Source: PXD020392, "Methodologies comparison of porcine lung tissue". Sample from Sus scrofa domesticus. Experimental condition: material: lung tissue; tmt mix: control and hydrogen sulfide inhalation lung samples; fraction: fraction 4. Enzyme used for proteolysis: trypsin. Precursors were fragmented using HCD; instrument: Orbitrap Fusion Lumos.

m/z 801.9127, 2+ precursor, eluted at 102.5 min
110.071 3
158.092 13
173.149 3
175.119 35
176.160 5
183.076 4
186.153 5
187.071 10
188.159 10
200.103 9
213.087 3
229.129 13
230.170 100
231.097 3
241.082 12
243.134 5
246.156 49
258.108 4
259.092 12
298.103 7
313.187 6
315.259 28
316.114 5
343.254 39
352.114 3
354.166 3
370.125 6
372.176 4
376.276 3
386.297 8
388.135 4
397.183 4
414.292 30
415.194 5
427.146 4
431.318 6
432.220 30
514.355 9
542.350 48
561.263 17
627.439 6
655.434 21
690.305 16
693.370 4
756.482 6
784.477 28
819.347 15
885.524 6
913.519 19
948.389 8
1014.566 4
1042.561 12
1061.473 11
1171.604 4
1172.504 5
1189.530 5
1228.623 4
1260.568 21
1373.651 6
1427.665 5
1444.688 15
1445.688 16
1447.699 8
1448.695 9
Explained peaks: cleaved tag 230.170, y2 246.156, b3 542.350, b1 343.254, y1 175.119, y4 432.220, b2 414.292, a1 315.259, b5 784.477, y11 1260.568, b4 655.434, b6 913.519, y5 561.263, y6 690.305, y7 819.347, y2-NH3 229.129, y1-NH3 158.092, int(EE-H2O) 241.082, int(EE) 259.092, b7 1042.561, y9 1061.473, int(EG) 187.071, a3 514.355, int(AQ) 200.103, y8 948.389, a2 386.297, int(EEG-H2O) 298.103, a6 885.524, int(AQL) 313.187, a5 756.482, a4 627.439, int(EEE-H2O) 370.125, y10 1189.530, y4-NH3 415.194, int(LE) 243.134, y10-NH3 1172.504, int(EEG) 316.114, b8 1171.604, b9 1228.623, int(EEE) 388.135, a7 1014.566, int(GEA) 258.108, int(LEE) 372.176, int(EE-CO) 231.097, int(LEE-H2O) 354.166
Candidate: (+229.16)-LAQLEEEEGEAR, 99%
Elemental formula: C64[13C]4H112N17[15N]O26
Monoisotopic mass: 1601.8100 Da
Precursor mass error: +0.5 ppm
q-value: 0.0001
Measured neutral mass: 1601.811 Da